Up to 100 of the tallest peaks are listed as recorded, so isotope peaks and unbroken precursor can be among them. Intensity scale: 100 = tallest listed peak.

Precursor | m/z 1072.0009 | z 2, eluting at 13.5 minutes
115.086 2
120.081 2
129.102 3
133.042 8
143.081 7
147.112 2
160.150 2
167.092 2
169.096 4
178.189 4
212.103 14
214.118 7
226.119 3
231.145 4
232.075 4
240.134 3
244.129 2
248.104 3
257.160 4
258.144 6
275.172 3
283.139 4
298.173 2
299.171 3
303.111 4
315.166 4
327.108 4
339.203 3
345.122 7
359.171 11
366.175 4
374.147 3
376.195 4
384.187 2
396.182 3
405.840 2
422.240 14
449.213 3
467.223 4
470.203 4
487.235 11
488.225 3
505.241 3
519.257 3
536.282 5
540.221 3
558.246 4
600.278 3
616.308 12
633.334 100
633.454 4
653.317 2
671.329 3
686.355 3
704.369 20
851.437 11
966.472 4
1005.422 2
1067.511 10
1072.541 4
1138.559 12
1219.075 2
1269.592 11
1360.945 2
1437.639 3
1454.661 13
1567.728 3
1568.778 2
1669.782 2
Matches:
* AAAC[Carbamidomethyl]TTLGQMATDFAPNFQK [almost certain, 99%]
Mods: carbamidomethylation on C4
Theoretical neutral mass: 2141.9874 Da
Precursor error: -0.1 ppm
Precursor neutral mass: 2141.987 Da
Residues whose order the peaks leave open: G8-Q9
Ion assignments: 115.086 is a2; 120.081 is imm F; 129.102 is y1-H2O; 133.042 is imm C(cam); 143.081 is b2; 147.112 is y1; 169.096 is internal-AP; 212.103 is internal-PN; 214.118 is b3; 232.075 is internal-AC[Carbamidomethyl]; 257.160 is y2-H2O; 258.144 is y2-NH3; 275.172 is y2; 283.139 is internal-APN; 299.171 is internal-LGQ; 303.111 is internal-AAC[Carbamidomethyl]; 359.171 is internal-PNF; 374.147 is b4; 422.240 is y3; 519.257 is y4-NH3; 536.282 is y4; 616.308 is y5-NH3; 633.334 is y5; 704.369 is y6; 851.437 is y7; 966.472 is y8; 1067.511 is y9; 1138.559 is y10; 1269.592 is y11; 1437.639 is y13-NH3; 1454.661 is y13; 1567.728 is y14

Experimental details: Proteins were cut into peptides with trypsin. Instrument: Orbitrap Fusion Lumos.